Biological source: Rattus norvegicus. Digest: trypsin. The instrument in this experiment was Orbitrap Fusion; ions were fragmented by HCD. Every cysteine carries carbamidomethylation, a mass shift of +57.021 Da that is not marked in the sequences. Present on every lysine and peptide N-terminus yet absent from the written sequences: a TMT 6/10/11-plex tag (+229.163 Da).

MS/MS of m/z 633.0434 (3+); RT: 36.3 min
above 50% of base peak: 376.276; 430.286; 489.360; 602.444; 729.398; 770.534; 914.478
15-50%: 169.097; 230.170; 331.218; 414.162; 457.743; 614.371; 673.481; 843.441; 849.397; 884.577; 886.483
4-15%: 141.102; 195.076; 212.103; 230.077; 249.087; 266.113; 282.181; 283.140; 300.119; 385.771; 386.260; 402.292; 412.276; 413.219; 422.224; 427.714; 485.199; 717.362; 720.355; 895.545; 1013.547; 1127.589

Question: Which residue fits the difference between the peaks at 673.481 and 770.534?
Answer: Measured gap 97.053 versus residue mass 97.053: a match to proline (P).

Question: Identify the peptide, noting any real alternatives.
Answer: TVPSDNAVNPAILK
Chance of being right: 99%
Other candidates: none found

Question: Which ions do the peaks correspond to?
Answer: 376.276 [y1] | 489.360 [y2] | 602.444 [y3] | 673.481 [y4] | 770.534 [y5] | 385.771 [y5^2+] | 884.577 [y6] | 331.218 [b1] | 430.286 [b2] | 614.371 [b4] | 729.398 [b5] | 843.441 [b6] | 914.478 [b7] | 1013.547 [b8] | 1127.589 [b9] | 412.276 [b2-H2O] | 402.292 [a2] | 886.483 [a7] | 141.102 [int. PA-CO] | 169.097 [int. PA] | 212.103 [int. NP] | 230.077 [int. DN] | 282.181 [int. PAI] | 283.140 [int. NPA] | 300.119 [int. PSD] | 414.162 [int. PSDN] | 485.199 [int. PSDNA] | 230.170 [whole tag]

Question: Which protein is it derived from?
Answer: Gamma-aminobutyric acid type B receptor subunit 2 (Gabbr2, O88871), residues 174 to 187.